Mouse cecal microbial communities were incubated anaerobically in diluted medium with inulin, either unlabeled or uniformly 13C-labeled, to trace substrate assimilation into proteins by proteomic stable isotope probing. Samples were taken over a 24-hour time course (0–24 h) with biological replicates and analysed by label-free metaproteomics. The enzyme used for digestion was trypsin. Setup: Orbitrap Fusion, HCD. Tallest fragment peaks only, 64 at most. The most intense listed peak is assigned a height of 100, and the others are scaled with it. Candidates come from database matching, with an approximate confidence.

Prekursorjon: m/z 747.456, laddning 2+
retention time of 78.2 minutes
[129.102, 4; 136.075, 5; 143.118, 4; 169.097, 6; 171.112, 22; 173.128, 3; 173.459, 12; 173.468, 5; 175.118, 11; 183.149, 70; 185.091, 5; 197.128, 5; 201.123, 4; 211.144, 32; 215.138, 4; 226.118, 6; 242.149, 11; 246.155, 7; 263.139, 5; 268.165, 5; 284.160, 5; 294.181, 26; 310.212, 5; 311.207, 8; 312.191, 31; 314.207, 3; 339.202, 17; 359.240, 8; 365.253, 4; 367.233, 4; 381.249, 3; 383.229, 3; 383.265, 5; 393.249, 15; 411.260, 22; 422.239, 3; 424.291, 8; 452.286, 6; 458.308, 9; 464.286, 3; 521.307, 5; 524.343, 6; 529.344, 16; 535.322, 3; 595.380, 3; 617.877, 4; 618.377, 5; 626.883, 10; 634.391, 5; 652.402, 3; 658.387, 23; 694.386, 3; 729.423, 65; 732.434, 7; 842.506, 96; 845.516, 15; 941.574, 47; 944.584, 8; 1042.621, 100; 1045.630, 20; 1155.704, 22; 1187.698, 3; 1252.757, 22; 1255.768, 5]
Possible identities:
  LGAPITVIAEAVLAR [99%]
Modified residues: none
Intensity explained: 83%
Bonds covered: 13 of 14
Stretches of unproven order: L1-G2
Fragment matches: 1042.621 -> y10; 842.506 -> y8; 183.149 -> PI-CO internal; 729.423 -> y7; 941.574 -> y9; 211.144 -> PI internal; 312.191 -> PIT internal; 294.181 -> PIT-H2O internal; 658.387 -> y6; 1252.757 -> y12; 411.260 -> PITV internal; 171.112 -> b2; 1155.704 -> y11; 339.202 -> b4; 529.344 -> y5; 242.149 -> b3; 175.118 -> y1; 626.883 -> y12++; 458.308 -> y4; 424.291 -> a5; 359.240 -> y3; 311.207 -> a4; 246.155 -> y2; 226.118 -> GAP internal; 452.286 -> b5; 524.343 -> PITVI internal; 169.097 -> AP internal; 618.377 -> y12-H2O++ isotope; 634.391 -> b7-H2O; 197.128 -> IT-H2O internal; 201.123 -> TV internal; 617.877 -> y12-H2O++; 143.118 -> a2; 215.138 -> IT internal; 652.402 -> b7; 173.128 -> TV-CO internal; 314.207 -> ITV internal; 595.380 -> PITVIA internal; 383.229 -> APIT internal; 535.322 -> b6-H2O